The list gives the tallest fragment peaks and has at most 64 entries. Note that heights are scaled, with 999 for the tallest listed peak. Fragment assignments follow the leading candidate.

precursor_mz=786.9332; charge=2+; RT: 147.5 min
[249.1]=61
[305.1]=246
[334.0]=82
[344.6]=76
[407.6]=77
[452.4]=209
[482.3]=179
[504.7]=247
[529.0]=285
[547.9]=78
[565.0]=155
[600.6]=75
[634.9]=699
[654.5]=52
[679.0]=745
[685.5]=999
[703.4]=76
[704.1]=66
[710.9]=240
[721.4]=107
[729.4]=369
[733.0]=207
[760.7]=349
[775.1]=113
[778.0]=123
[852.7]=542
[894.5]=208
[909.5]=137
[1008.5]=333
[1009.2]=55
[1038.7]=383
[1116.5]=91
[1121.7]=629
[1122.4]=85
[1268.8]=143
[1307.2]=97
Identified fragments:
305.1  y3
452.4  b1 or y4
654.5  b3
703.4  y7-H2O
721.4  y7
778.0  prec-H2O++
852.7  b5
909.5  b6
1008.5  b7
1121.7  y11 or b8
1268.8  b9
Suggested sequence: (tmtpro)-FSDVVGVIFTNA 99%
Modified residues: a TMTpro tag on the N-terminus
Explained intensity: 30%
From protein: ABC-type organic anion transporter ABCA8A (Abca8a, Q8K442)
Protein's organism: Mus musculus
Observed mass: 1571.852 Da

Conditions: Sampled organism(s): Mus musculus. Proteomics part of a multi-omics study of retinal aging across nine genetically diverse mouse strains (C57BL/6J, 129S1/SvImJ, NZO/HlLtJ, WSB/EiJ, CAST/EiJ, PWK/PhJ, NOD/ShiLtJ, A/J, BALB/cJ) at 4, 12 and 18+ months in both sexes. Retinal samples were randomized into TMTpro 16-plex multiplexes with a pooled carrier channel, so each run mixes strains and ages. Experimental condition: material: retina; mixed conditions: nine mouse strains at 4, 12 and 18 months, both sexes, plus pooled carrier channel. Digestion enzyme: trypsin. The peptide ions were fragmented by CID; the mass spectrometer was Orbitrap Eclipse. Fragment masses are of low resolution, good to about 0.5 m/z.